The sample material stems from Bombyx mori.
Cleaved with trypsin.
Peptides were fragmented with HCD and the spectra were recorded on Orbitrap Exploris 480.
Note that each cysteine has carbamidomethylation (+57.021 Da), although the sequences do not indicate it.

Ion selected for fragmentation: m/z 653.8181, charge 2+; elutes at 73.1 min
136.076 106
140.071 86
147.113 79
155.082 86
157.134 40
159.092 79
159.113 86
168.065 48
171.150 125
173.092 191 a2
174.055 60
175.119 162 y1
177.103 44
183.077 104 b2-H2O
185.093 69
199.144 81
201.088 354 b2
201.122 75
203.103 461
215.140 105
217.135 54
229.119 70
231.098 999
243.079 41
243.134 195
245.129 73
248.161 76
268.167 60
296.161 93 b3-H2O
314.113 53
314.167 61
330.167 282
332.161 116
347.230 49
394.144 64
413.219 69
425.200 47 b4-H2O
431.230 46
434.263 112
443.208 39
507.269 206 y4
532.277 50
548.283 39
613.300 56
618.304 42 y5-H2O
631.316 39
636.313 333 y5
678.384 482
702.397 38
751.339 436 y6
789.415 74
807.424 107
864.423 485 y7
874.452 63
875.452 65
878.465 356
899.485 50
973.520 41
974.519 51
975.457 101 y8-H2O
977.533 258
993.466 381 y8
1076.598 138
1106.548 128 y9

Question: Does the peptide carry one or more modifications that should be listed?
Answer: No.

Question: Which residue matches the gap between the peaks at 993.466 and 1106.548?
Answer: The gap amounts to 113.082; the matching residue is leucine or isoleucine (L/I) at residue mass 113.084.

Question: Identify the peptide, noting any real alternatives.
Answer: {"EALELDEGFQR": "firm"}
Likely also present: TEVVAEPFSVTK (2+, m/z 653.85): y1 147.11, b2 231.10, y2 248.16, b3 330.17, y3 347.23, y4 434.26, y6 678.38, y7 807.42, y8 878.47, y9 977.53, y10 1076.60